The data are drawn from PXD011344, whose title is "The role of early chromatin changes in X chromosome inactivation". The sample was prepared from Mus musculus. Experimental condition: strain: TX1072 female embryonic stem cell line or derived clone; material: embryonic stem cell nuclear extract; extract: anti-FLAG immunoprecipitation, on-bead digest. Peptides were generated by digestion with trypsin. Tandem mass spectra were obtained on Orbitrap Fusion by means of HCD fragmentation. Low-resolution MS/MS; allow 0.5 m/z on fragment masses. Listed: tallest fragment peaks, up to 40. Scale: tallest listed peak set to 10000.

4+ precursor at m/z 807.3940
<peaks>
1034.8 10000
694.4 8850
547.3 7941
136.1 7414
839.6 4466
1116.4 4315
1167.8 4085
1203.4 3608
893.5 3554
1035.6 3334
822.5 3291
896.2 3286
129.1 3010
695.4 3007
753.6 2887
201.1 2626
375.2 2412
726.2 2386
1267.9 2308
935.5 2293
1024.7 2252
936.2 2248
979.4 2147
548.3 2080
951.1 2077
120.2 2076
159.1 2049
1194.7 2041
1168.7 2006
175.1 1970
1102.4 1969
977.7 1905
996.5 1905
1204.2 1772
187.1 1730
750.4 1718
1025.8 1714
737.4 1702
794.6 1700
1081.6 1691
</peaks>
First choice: GVVYLGHLPSTLSESHIYNYCAQFGDISR
Chance of being right: 99%
PTMs: none | Formula: C145H216N38O44S | Theoretical neutral mass: 3225.5553 Da | Precursor error: -2.6 ppm | Share of listed intensity explained: 69% | Backbone bonds with an ion: 12 of 28 | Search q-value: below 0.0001 | Neutral mass: 3225.547 Da | Residues the ladder does not order: G1-L8, P9-S10, T11-I17, G25-D26, I27-S28
Fragment matches:
- 120.2: immonium F
- 129.1: a2
- 136.1: immonium Y
- 175.1: y1
- 375.2: y3
- 547.3: y5
- 548.3: y5 iso1
- 694.4: y6
- 695.4: y6 iso1
- 822.5: y7
- 839.6: b16(2+) or b8
- 893.5: y8
- 896.2: b17(2+)
- 977.7: b18(2+)
- 979.4: y9-NH3
- 996.5: y9
- 1034.8: b19(2+)
- 1102.4: y19(2+)
- 1116.4: b20(2+)
- 1167.8: b21(2+)
- 1194.7: y21(2+)
- 1203.4: b22(2+)